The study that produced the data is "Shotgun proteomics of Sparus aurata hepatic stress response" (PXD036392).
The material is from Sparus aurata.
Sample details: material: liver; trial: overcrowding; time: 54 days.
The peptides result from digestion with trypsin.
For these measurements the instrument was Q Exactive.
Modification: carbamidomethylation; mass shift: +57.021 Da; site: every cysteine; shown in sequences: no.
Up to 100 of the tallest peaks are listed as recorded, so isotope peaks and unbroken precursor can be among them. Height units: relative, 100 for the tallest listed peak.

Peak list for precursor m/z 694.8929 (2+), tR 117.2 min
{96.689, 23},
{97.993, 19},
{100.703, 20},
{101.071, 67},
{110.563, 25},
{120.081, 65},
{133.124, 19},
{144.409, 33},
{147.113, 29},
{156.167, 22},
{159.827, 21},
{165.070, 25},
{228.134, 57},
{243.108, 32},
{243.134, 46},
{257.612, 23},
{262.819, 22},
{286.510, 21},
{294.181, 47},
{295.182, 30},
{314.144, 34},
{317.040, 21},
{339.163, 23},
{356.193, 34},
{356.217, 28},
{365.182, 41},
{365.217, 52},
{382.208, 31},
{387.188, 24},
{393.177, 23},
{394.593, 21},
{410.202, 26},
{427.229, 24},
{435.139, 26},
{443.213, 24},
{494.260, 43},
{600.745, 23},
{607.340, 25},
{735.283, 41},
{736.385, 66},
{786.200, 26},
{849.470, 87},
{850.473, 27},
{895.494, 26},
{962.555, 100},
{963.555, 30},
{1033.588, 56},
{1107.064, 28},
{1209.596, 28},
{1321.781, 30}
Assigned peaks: 147.113 (y1) | 294.181 (y2) | 365.217 (y3) | 494.260 (y4) | 607.340 (y5) | 736.385 (y6) | 849.470 (y7) | 962.555 (y8) | 1033.588 (y9) | 228.134 (b2) | 356.193 (b3) | 427.229 (b4) | 339.163 (b3-NH3) | 410.202 (b4-NH3) | 243.108 (int. NQ) | 243.134 (int. LE) | 314.144 (int. NQA) | 356.217 (int. LLE) | 443.213 (int. EIEA) | 101.071 (immonium Q) | 120.081 (immonium F) | 850.473 (y7 iso1) | 963.555 (y8 iso1)
Proposed sequence: LNQALLEIEAFK - 99%
Modifications: none; Calculated monoisotopic mass: 1387.7711 Da; Precursor mass error: +0.1 ppm; Share of listed intensity explained: 60%; Backbone bonds with an ion: 10 of 11; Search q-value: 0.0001; Order not shown by the fragments: L1-N2